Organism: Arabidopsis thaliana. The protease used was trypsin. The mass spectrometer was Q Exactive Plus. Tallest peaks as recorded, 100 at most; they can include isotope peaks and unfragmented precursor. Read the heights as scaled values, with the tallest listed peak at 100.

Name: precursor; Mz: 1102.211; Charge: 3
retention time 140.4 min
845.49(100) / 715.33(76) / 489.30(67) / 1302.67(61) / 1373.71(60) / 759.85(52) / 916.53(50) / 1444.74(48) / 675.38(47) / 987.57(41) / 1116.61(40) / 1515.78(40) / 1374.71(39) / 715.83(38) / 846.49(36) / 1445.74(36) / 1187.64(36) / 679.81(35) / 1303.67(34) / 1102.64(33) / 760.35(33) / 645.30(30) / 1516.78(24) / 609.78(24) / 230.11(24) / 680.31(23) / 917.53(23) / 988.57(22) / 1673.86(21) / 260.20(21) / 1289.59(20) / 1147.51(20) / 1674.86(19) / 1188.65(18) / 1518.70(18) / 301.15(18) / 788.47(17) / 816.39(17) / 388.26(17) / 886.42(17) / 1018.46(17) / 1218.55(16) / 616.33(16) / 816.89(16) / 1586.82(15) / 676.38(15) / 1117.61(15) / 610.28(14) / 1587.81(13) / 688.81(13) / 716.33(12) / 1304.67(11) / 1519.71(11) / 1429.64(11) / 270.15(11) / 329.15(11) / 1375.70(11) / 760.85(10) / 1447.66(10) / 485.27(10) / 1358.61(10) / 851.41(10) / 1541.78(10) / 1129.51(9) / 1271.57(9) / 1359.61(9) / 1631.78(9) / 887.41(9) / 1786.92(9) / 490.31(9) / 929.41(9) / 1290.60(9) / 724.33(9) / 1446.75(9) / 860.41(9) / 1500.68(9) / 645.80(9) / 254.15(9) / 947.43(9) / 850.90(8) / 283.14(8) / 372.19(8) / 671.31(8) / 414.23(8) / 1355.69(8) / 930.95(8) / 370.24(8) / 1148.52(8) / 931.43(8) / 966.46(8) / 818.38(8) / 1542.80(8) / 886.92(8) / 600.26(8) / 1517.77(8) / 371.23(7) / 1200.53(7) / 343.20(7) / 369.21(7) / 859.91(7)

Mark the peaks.
260.20: y2
388.26: y3
489.30: y4
675.38: y5
788.47: y6
845.49: y7
916.53: y8
987.57: y9
1116.61: y10
1187.64: y11
1302.67: y12
1373.71: y13
1444.74: y14
1515.78: y15
1586.82: y16
1673.86: y17
1786.92: y18
616.33: b6
818.38: b8
947.43: b9
1018.46: b10
1147.51: b11
1218.55: b12
1289.59: b13
1447.66: b15
1518.70: b16
1631.78: b17
370.24: y3-H2O
371.23: y3-NH3
1355.69: y13-H2O
270.15: b3-H2O
369.21: b4-H2O
929.41: b9-H2O
1129.51: b11-H2O
1200.53: b12-H2O
1271.57: b13-H2O
1358.61: b14-H2O
1429.64: b15-H2O
1500.68: b16-H2O
230.11: int. TQ
301.15: int. AASA
329.15: int. AAAD
343.20: int. TQI
490.31: y4 isotope
676.38: y5 isotope
846.49: y7 isotope
917.53: y8 isotope
988.57: y9 isotope
1117.61: y10 isotope
1148.52: b11 isotope
1188.65: y11 isotope
1290.60: b13 isotope
1303.67: y12 isotope
1304.67: y12 2nd isotope
1359.61: b14-H2O isotope
1374.71: y13 isotope
1375.70: y13 2nd isotope
1445.74: y14 isotope
1446.75: y14 2nd isotope
1516.78: y15 isotope
1519.71: b16 isotope
1587.81: y16 isotope
1674.86: y17 isotope

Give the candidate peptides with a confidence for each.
{"LSSVTQSDEAEAASAAISAAAADAEAAGLWTQIK": "almost certain"}

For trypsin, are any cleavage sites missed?
No missed sites.